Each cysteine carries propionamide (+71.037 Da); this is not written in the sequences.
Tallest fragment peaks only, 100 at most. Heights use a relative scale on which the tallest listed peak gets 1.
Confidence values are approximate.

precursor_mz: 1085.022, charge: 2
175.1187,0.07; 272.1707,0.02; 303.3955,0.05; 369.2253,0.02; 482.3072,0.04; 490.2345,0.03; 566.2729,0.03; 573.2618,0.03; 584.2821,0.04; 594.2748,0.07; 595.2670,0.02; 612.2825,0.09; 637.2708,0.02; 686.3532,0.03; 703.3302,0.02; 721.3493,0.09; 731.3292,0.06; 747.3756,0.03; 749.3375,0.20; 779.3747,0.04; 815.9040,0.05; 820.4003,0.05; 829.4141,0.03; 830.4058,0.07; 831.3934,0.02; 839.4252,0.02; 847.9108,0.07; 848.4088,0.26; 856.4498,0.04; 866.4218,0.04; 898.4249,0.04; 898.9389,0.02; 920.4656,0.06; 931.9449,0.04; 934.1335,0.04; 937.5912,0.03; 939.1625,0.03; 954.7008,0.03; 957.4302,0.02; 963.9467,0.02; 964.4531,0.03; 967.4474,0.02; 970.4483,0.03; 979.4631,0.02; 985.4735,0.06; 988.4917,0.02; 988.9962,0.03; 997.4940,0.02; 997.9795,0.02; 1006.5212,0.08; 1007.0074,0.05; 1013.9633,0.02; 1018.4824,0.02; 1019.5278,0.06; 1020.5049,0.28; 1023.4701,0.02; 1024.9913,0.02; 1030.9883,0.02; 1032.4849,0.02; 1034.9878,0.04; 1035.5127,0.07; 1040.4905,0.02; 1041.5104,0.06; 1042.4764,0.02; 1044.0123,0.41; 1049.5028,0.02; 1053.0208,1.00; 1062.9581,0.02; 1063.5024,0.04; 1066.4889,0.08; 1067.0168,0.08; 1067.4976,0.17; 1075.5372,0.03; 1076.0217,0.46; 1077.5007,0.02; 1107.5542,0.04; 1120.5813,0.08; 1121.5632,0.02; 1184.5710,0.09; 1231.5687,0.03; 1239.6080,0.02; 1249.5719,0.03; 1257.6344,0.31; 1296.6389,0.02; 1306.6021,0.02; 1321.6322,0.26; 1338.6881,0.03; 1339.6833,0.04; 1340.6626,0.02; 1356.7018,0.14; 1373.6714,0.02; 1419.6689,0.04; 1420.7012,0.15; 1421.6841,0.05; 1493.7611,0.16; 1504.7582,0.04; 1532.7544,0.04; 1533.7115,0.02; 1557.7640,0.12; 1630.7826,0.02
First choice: ELMTHHVHTYGLIM[Oxidation]GGSNR, probability 99%
Mods: oxidation on M14; Chemical formula: C92H145N29O28S2; Calculated monoisotopic mass: 2168.0255 Da; Backbone bonds with an ion: 14 of 18; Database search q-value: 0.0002; Protein match: ATP-dependent RNA helicase DDX18 (DDX18, Q9NVP1)
Peak identities:
y(1): 175.12
y(5): 490.23
y(11)-NH3(2+): 584.28
b(5)-H2O: 594.27
b(5): 612.28
y(6): 637.27
y(7)-CH4SO: 686.35
a(6): 721.35
b(6)-H2O: 731.33
b(6): 749.34
y(14)(2+): 779.37
b(7)-H2O: 830.41
b(14)-H2O(2+): 831.39
y(15)(2+): 847.91
b(7): 848.41
y(16)(2+): 898.42
y(9): 920.47
b(17)-H2O(2+): 931.94
y(17)(2+): 963.95
y(17)(2+) isotope: 964.45
b(8)-H2O: 967.45
b(8): 985.47
y(18)-CH4SO(2+): 988.49
y(18)-CH4SO(2+) isotope: 989.00
b(18)(2+): 997.98
y(10)-CH4SO: 1019.53
y(18)(2+): 1020.50
prec-CH4SO(2+): 1053.02
y(10)-NH3: 1066.49
prec-H2O(2+): 1076.02
y(11): 1184.57
b(10)-H2O: 1231.57
b(10): 1249.57
y(12)-CH4SO: 1257.63
b(11): 1306.60
y(12): 1321.63
y(13)-CH4SO: 1356.70
b(12): 1419.67
y(13): 1420.70
y(14)-CH4SO: 1493.76
b(13): 1532.75
y(14): 1557.76

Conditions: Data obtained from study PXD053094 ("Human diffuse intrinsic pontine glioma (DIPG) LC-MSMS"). This sample is of Homo sapiens origin. Conditions of this sample: material: anti-Flag immunoprecipitate from whole-cell lysate; extract: Flag affinity pull-down, SDS-PAGE gel bands. Enzyme used for proteolysis: trypsin. The instrument was Q Exactive HF, and the fragmentation method was HCD.